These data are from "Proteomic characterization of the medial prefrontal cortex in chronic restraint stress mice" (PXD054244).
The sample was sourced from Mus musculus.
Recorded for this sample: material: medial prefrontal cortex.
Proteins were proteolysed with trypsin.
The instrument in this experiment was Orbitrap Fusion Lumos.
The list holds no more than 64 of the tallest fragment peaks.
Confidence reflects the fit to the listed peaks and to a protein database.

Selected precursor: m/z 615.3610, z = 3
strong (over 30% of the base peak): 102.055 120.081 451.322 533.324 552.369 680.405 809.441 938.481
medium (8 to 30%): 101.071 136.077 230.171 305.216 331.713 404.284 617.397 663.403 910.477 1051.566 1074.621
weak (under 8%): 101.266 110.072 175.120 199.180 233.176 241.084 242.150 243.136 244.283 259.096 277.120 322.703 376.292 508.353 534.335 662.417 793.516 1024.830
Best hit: [+304.2071]-VEFEELLQTK[+304.2071]
ID confidence: 99%
Runners-up: n/a
Mods: a TMTpro tag on the N-terminus and a TMTpro tag on K10
Chemical formula: C72[13C]14H140N14[15N]4O25
From protein: PDZ domain-containing protein 8 (Pdzd8, B9EJ80)
Organism: Mus musculus
Neutral mass: 1843.061 Da
Order not shown by the fragments: F3-E4, L7-Q8
Ion assignments: 451.322 y1 | 552.369 y2 | 793.516 y4 | 404.284 b1 | 533.324 b2 | 809.441 b4 | 938.481 b5 | 1051.566 b6 | 662.417 y3-H2O | 663.403 y3-NH3 | 331.713 y3-H2O²⁺ | 376.292 a1 | 242.150 LQ internal | 243.136 EL internal | 277.120 EF internal | 101.071 Imm-Q | 102.055 Imm-E | 120.081 Imm-F | 305.216 cleaved tag